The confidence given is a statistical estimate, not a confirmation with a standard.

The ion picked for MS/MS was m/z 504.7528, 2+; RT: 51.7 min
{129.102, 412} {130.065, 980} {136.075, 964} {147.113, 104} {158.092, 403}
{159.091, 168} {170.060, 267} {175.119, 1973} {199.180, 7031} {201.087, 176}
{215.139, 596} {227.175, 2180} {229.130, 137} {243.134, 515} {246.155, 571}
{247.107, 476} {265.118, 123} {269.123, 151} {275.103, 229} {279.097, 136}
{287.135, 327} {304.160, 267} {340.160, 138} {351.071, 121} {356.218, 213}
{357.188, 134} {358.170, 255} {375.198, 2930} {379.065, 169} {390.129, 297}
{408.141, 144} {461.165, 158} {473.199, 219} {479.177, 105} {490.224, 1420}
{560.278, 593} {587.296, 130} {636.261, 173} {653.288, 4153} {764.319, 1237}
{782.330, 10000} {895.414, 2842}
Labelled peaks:
- 175.119: y1
- 304.160: y2
- 375.198: y3
- 490.224: y4
- 653.288: y5
- 782.330: y6
- 895.414: y7
- 227.175: b2
- 356.218: b3
- 158.092: y1-NH3
- 287.135: y2-NH3
- 357.188: y3-H2O
- 358.170: y3-NH3
- 473.199: y4-NH3
- 636.261: y5-NH3
- 764.319: y6-H2O
- 199.180: a2
- 201.087: int. AE
- 215.139: int. LE-CO
- 243.134: int. LE
- 279.097: int. YD
- 390.129: int. EYD-H2O
- 408.141: int. EYD
- 479.177: int. EYDA
- 136.075: imm(Y)
Leading candidate: LLEYDAER
Match confidence: secure
Modified residues: none
Calculated monoisotopic mass: 1007.4924 Da
Precursor mass error: -1.3 ppm
Cleavages seen: 7 of 7
Protein match: PUA domain-containing protein (Mp_4g12650, A0AAF6B991)
Residues: 208-215

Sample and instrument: Origin (species): Marchantia polymorpha. Proteins were cut into peptides with trypsin. Note that the data were acquired on Orbitrap Exploris 480 with HCD fragmentation.